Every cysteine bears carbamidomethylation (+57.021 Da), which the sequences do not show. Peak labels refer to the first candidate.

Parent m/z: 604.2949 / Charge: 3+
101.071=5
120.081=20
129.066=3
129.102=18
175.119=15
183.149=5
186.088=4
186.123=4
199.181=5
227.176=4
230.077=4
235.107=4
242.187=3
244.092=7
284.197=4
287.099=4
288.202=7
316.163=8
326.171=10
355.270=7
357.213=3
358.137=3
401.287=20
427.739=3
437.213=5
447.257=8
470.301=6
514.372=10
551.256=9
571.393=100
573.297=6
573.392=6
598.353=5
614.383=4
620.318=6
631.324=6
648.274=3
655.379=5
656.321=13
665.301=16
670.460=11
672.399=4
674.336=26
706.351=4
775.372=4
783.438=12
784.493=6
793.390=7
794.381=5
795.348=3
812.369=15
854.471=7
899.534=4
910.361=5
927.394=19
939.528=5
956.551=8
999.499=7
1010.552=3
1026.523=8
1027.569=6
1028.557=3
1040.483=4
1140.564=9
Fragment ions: {"437.213": "y3+", "551.256": "y4+", "665.301": "y5+", "812.369": "y6+", "927.394": "y7+", "1040.483": "y8+", "357.213": "b3+", "674.336": "b6+", "999.499": "b9+", "648.274": "y5-NH3+", "795.348": "y6-NH3+", "910.361": "y7-NH3+", "656.321": "b6-H2O+", "326.171": "PLD internal", "120.081": "imm(F)"}
ID: KEVTDTPLDFNNFRD (very strong, 99%)
Precursor mass error: +5.3 ppm
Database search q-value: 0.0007
Taxon: Burkholderia thailandensis

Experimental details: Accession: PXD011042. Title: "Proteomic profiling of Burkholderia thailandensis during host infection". The study covers Homo sapiens and Burkholderia thailandensis. Click reaction with biotin-alkyne and streptavidin enrichment; short SDS-PAGE lane cut into 10 bands, in-gel trypsin digestion; nanoLC C18 coupled to Q Exactive, data-dependent top-15, label-free spectral counting. The digest was prepared with trypsin. What were the spectra measured on? Q Exactive.